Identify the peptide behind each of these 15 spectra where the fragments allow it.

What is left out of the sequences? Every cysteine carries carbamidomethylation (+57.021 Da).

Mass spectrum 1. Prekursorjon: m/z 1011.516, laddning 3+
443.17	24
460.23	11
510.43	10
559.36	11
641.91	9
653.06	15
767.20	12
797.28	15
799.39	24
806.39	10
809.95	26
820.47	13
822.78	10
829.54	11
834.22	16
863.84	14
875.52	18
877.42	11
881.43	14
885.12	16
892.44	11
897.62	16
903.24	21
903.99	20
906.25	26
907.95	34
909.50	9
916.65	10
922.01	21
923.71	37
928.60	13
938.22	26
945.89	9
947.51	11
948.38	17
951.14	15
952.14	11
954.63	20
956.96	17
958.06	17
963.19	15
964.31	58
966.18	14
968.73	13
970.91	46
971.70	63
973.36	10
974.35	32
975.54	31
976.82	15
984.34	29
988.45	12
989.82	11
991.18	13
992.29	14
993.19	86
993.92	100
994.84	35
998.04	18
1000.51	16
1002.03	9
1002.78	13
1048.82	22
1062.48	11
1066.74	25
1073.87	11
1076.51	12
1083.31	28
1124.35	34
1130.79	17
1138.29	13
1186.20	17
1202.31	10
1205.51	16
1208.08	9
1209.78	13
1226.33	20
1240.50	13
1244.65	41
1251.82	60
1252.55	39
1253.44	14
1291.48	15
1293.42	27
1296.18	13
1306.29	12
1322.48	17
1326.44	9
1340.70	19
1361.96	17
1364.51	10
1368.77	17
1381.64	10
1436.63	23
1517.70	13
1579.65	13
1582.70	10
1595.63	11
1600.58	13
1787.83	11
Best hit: no peptide assigned
Measured neutral mass: 3031.526 Da

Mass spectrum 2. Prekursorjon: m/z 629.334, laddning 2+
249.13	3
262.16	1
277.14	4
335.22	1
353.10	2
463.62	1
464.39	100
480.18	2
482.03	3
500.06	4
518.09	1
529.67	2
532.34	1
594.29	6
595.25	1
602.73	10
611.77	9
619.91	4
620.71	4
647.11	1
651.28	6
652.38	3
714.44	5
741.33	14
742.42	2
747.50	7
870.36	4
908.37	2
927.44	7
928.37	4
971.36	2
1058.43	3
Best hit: unknown
Measured neutral mass: 1256.653 Da

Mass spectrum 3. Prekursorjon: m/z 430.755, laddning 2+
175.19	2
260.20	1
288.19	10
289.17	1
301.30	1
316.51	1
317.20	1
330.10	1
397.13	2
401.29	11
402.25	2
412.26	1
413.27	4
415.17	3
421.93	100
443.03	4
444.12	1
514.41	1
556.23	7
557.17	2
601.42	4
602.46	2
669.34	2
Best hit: QMSLLLR
Confidence: very likely, 90%
Modifications: none
Backbone bonds with an ion: 4 of 6
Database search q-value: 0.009
Measured neutral mass: 859.495 Da
Assigned peaks:
175.19,y1
288.19,y2
401.29,y3
402.25,y3 isotope
421.93,parent-H2O^2
556.23,b5-NH3
557.17,b5-NH3 isotope
601.42,y5
602.46,y5 isotope
669.34,b6-NH3

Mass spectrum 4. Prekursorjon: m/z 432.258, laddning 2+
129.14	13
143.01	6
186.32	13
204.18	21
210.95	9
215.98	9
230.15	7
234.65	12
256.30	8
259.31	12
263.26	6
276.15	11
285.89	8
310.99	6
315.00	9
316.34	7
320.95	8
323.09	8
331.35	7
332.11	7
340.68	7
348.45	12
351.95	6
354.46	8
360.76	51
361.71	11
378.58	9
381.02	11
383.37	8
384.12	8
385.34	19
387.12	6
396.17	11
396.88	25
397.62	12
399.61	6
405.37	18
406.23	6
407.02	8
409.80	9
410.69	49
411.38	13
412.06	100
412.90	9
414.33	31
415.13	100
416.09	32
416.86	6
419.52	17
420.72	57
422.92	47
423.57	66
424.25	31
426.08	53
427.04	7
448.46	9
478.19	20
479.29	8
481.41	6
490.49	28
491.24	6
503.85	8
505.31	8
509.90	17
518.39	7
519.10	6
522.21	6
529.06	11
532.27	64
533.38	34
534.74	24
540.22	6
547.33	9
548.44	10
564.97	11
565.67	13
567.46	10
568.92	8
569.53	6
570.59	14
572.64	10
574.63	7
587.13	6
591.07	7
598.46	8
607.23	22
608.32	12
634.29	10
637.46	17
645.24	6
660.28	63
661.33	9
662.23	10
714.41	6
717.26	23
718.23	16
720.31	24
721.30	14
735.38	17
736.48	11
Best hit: QQKFKGK
Confidence: likely, 65%
Lower-ranked matches: another sequence or form (long shot, 35%)
Measured neutral mass: 862.501 Da
Assigned peaks:
204.18,y2
385.34,b3
423.57,parent-H2O^2
532.27,b4
607.23,y5
660.28,b5
661.33,b5 isotope
717.26,b6
735.38,y6

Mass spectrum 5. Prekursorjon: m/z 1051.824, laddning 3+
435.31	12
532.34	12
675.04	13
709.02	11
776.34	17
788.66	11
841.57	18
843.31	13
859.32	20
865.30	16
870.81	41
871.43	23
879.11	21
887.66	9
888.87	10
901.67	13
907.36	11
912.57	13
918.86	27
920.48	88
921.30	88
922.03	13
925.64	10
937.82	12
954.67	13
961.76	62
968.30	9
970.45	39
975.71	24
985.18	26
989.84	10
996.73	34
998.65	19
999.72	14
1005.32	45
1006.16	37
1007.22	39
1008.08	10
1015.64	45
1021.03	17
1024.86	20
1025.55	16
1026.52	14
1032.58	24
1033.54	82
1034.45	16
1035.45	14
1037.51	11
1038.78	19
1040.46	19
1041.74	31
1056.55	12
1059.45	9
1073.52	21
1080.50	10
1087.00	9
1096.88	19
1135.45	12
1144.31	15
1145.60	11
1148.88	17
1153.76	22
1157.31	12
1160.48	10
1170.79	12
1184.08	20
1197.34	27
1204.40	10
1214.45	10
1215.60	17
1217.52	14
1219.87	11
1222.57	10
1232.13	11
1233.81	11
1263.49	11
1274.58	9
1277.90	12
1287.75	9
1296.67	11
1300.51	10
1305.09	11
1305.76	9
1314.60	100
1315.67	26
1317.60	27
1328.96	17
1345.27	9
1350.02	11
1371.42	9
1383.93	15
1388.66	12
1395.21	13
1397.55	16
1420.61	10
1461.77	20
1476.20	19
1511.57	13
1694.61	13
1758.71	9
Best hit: DVEDSELADVAAVSAGNNYEVGNM[+15.9949]VAEALGK
Confidence: very likely, 90%
Modifications: oxidation on M24
Backbone bonds with an ion: 10 of 30
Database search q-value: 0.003
Organism: Ceratopteris richardii
Measured neutral mass: 3152.450 Da
Assigned peaks:
675.04,b6
841.57,y16^2
859.32,b8
920.48,y18^2
970.45,y19^2
1005.32,y10 or y20^2
1025.55,b20^2
1073.52,b10
1144.31,b11
1160.48,b23^2
1215.60,b12 or y12-H2O
1314.60,b13
1315.67,b13 isotope
1383.93,b27^2

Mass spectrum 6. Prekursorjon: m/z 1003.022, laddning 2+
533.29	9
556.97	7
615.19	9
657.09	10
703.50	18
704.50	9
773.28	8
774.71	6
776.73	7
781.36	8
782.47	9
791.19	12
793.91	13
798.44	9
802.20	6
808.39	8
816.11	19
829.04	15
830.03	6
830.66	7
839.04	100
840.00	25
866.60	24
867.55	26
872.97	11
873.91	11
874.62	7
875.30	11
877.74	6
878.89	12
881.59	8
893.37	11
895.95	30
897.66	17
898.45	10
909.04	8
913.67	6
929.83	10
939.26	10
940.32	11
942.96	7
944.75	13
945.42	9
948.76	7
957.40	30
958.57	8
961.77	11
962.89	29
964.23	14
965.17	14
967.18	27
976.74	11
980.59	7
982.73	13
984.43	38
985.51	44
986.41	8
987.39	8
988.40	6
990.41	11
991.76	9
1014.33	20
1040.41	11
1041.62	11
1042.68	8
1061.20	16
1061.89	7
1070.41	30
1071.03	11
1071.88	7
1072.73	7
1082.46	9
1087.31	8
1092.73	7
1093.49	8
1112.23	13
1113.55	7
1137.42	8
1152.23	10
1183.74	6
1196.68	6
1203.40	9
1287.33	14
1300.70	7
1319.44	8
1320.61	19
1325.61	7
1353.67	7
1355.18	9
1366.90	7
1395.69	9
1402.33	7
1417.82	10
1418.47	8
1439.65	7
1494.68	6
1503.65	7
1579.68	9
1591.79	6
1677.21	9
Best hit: LTNPPEQIQSYVFDVVR
Confidence: toss-up, 55%
Lower-ranked matches: another sequence or form (toss-up, 45%)
Measured neutral mass: 2004.029 Da
Assigned peaks:
556.97,y9^2
839.04,y14^2
875.30,b8-H2O
893.37,b8
895.95,y15^2
897.66,y7
984.43,y8
1579.68,y13

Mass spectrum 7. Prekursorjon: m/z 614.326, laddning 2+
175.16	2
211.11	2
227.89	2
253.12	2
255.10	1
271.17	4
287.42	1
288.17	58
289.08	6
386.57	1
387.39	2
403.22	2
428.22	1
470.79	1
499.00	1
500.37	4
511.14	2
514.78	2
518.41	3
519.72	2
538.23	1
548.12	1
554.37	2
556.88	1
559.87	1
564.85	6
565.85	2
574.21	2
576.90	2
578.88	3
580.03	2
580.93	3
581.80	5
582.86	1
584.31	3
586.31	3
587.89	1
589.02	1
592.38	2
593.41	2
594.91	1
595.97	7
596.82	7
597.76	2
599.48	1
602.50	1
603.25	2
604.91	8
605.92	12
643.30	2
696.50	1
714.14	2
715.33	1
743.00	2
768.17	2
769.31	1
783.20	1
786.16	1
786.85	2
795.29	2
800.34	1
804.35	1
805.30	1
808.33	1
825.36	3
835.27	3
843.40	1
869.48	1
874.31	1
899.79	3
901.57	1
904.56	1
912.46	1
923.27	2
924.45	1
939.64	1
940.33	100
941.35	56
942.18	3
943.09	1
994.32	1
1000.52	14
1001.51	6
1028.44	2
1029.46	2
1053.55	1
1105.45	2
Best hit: ARPVNGTEDIR
Confidence: very likely, 95%
Modifications: none
Backbone bonds with an ion: 4 of 10
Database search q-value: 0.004
Organism: Ceratopteris richardii
Measured neutral mass: 1226.637 Da
Assigned peaks:
211.11,b2-NH3
271.17,y2-NH3
288.17,y2
578.88,y10^2
825.36,b8
923.27,b9-NH3
924.45,b9-NH3 isotope
940.33,b9
941.35,b9 isotope
1000.52,y9
1001.51,y9 isotope

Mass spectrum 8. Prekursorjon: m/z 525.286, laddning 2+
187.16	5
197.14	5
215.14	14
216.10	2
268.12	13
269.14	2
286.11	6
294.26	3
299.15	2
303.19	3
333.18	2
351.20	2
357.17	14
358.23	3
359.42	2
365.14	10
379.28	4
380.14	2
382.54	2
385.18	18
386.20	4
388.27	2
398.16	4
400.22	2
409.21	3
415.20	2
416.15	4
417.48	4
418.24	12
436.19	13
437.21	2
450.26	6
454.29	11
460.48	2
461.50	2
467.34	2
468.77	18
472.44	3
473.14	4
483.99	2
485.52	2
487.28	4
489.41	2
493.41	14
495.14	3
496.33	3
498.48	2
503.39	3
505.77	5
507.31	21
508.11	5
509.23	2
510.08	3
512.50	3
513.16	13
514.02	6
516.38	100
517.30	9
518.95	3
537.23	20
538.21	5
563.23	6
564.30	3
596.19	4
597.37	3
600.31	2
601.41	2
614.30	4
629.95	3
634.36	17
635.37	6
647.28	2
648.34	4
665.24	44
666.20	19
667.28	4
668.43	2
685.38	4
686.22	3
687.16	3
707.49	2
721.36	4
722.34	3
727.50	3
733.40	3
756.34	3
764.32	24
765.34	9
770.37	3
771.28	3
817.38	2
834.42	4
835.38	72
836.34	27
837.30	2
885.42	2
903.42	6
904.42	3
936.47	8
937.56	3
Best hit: ITAVQTAAM[+15.9949]K
Confidence: near certain, 98%
Modifications: oxidation on M9
Backbone bonds with an ion: 9 of 9
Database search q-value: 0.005
Organism: Ceratopteris richardii
Measured neutral mass: 1048.557 Da
Assigned peaks:
187.16,a2
197.14,b2-H2O
215.14,b2
268.12,b3-H2O
286.11,b3
357.17,a4
365.14,y3
385.18,b4
386.20,b4 isotope
418.24,y8^2 or y4-H2O
436.19,y4
437.21,y4 isotope
468.77,y9^2
513.16,b5
514.02,b5 isotope
516.38,parent-H2O^2
537.23,y5
538.21,y5 isotope
614.30,b6
647.28,y6-H2O
665.24,y6
666.20,y6 isotope
685.38,b7
756.34,b8
764.32,y7
765.34,y7 isotope
817.38,y8-H2O
835.38,y8
836.34,y8 isotope
885.42,b9-H2O
903.42,b9
904.42,b9 isotope
936.47,y9
937.56,y9 isotope

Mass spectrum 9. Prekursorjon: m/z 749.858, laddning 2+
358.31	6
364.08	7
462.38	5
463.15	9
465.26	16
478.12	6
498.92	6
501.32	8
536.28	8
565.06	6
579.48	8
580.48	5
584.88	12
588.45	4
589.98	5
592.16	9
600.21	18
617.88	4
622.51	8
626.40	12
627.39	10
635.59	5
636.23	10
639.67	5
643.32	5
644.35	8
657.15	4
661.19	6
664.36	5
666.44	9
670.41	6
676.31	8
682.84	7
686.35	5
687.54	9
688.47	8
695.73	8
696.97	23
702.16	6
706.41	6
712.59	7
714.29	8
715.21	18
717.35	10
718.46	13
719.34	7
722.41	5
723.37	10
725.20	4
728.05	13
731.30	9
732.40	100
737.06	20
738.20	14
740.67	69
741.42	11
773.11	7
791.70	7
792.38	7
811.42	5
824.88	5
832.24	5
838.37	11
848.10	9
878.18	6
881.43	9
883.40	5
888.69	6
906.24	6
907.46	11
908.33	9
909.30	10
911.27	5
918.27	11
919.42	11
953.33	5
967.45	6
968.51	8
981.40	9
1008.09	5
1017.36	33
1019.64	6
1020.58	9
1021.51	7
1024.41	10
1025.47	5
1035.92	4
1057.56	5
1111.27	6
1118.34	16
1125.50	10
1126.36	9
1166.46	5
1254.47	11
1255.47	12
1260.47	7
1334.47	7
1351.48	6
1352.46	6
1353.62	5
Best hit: MIETGESESFLQK
Confidence: very likely, 90%
Modifications: none
Backbone bonds with an ion: 7 of 12
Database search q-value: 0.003
Organism: Ceratopteris richardii
Measured neutral mass: 1497.701 Da
Assigned peaks:
622.51,y5
643.32,b6-H2O
661.19,b6
740.67,parent-H2O^2
838.37,y7
967.45,y8
1024.41,y9
1025.47,y9 isotope
1111.27,b10
1125.50,y10
1254.47,y11
1334.47,b12-H2O

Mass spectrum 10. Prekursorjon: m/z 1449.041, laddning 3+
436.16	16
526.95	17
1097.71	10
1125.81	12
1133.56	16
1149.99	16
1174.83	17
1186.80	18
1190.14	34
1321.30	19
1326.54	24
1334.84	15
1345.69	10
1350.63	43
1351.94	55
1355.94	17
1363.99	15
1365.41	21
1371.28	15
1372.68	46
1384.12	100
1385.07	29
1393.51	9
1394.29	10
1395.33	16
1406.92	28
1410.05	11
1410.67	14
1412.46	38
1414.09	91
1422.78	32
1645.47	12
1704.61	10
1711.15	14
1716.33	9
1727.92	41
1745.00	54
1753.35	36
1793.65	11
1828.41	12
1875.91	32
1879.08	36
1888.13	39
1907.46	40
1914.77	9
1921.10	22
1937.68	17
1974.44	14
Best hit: no confident match
Measured neutral mass: 4344.101 Da

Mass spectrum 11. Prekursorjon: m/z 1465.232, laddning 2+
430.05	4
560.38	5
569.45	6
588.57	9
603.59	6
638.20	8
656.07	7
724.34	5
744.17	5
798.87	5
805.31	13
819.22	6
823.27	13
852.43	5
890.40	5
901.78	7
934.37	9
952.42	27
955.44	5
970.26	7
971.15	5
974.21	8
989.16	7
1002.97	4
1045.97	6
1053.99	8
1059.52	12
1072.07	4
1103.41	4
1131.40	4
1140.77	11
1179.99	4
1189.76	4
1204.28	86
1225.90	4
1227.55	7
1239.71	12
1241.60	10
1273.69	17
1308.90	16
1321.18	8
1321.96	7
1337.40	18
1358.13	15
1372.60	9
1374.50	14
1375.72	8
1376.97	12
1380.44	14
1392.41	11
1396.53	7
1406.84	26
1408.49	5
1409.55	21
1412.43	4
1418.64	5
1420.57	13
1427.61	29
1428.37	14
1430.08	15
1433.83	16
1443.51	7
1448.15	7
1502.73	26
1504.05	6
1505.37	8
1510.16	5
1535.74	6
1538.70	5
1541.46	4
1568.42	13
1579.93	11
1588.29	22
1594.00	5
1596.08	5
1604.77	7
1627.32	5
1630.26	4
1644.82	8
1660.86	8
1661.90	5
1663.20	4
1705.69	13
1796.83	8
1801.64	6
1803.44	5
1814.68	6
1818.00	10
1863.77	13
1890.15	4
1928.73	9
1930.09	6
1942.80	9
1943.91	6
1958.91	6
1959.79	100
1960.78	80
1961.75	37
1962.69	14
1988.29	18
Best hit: TTTATSFIFPTTGTGAWESALTNTLSPR
Confidence: very likely, 90%
Modifications: none
Backbone bonds with an ion: 7 of 27
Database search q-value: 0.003
Organism: Ceratopteris richardii
Measured neutral mass: 2928.449 Da
Assigned peaks:
805.31,b8-H2O
823.27,b8
952.42,b9-H2O
955.44,y9-NH3
970.26,b9
971.15,b9 isotope
1053.99,y20^2
1059.52,y10
1227.55,y23^2
1241.60,a12
1374.50,y12
1409.55,b14-H2O
1427.61,b14
1502.73,y14
1660.86,y16
1661.90,y16 isotope
1942.80,y19-NH3
1943.91,y19-NH3 isotope
1959.79,y19
1960.78,y19 isotope

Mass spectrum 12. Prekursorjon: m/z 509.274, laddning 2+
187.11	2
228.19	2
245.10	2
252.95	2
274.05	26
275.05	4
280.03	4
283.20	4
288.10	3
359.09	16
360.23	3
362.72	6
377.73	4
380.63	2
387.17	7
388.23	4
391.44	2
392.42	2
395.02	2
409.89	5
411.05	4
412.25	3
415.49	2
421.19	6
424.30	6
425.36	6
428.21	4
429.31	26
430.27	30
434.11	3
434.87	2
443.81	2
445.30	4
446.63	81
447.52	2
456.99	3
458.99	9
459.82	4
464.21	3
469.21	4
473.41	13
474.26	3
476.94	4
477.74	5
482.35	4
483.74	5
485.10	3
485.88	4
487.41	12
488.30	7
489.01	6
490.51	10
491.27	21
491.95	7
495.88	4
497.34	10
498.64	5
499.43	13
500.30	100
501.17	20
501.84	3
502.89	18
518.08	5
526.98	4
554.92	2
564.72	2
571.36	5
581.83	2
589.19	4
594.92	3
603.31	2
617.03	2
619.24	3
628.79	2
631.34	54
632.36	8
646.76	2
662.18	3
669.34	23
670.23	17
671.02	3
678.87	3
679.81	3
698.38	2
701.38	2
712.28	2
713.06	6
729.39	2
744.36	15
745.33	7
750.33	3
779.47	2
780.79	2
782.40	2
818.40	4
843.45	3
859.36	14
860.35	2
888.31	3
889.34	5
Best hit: TGDIMAPGKK
Confidence: very likely, 95%
Modifications: none
Backbone bonds with an ion: 5 of 9
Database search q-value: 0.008
Organism: Ceratopteris richardii
Measured neutral mass: 1016.533 Da
Assigned peaks:
274.05,b3
359.09,a4
387.17,b4
429.31,y4
430.27,y8^2
458.99,y9^2
589.19,b6
631.34,y6
632.36,y6 isotope
744.36,y7
745.33,y7 isotope
859.36,y8
860.35,y8 isotope

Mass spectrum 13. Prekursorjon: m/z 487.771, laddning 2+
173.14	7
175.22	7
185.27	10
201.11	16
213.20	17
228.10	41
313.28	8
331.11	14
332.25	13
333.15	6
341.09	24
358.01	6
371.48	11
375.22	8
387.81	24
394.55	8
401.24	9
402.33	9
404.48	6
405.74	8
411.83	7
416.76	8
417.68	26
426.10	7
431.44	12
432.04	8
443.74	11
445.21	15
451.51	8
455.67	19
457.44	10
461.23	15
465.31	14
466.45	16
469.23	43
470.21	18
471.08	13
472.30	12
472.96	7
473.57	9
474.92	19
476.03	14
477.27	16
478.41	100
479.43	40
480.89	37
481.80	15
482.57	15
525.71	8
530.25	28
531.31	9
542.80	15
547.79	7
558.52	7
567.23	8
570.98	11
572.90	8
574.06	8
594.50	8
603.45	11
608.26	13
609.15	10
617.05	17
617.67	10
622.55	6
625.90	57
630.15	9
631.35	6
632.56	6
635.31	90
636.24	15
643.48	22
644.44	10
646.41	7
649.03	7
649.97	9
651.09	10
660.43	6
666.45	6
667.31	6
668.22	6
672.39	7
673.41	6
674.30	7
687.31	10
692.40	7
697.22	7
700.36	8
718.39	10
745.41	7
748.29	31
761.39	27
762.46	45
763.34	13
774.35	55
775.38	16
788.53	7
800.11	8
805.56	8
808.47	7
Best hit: AEMIEIIR
Confidence: likely, 75%
Lower-ranked matches: another sequence or form (long shot, 25%)
Measured neutral mass: 973.527 Da
Assigned peaks:
173.14,a2
175.22,y1
201.11,b2
401.24,y3
445.21,b4
478.41,parent-H2O^2
530.25,y4
531.31,y4 isotope
643.48,y5
644.44,y5 isotope
687.31,b6
774.35,y6
775.38,y6 isotope

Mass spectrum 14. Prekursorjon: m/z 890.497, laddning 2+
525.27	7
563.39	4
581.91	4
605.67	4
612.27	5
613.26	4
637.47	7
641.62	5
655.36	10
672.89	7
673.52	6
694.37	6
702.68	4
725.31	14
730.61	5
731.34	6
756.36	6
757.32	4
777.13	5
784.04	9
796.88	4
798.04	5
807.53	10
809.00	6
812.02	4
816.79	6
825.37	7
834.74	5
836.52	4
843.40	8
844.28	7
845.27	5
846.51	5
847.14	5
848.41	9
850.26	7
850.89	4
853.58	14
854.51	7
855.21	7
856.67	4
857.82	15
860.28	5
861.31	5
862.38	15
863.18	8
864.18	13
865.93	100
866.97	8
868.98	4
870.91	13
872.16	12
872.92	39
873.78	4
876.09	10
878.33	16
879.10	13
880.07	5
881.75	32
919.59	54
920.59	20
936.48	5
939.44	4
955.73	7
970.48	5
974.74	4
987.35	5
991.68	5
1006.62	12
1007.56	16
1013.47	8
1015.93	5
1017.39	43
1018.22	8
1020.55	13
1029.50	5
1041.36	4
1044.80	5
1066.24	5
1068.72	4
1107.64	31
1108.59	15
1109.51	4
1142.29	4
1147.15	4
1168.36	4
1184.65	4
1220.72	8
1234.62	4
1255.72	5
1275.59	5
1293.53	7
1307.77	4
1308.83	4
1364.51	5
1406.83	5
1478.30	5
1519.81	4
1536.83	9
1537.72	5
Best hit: no reliable match
Measured neutral mass: 1778.979 Da

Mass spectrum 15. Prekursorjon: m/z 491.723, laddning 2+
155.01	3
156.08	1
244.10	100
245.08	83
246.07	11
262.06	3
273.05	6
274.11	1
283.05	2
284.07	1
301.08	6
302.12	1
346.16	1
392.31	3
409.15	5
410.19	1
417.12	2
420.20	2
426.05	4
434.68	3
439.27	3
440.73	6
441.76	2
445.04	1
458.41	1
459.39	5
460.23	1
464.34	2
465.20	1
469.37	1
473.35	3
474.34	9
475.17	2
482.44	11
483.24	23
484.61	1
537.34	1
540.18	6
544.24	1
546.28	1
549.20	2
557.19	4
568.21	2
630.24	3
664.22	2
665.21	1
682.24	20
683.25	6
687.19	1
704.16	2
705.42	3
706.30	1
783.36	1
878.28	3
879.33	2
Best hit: NWNETYR
Confidence: likely, 75%
Lower-ranked matches: another sequence or form (long shot, 25%)
Measured neutral mass: 981.431 Da
Assigned peaks:
273.05,a2
301.08,b2
434.68,y6^2
439.27,y3
482.44,parent-H2O^2
568.21,y4
664.22,y5-H2O
682.24,y5
683.25,y5 isotope

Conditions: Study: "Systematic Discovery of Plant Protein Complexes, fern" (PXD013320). The sample originates from Ceratopteris richardii. Native protein complexes of fern (Ceratopteris richardii) frond extract were separated by size exclusion chromatography to profile co-fractionating proteins. Runs are consecutive fractions of a single separation, with no treatment comparison. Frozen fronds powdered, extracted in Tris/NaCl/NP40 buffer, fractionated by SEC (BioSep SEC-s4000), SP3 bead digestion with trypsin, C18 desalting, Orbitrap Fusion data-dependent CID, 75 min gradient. Peptides were produced with trypsin as the protease. Tandem mass spectra were obtained on Orbitrap Fusion. Fragments were measured at unit resolution, so match them within 0.5 m/z.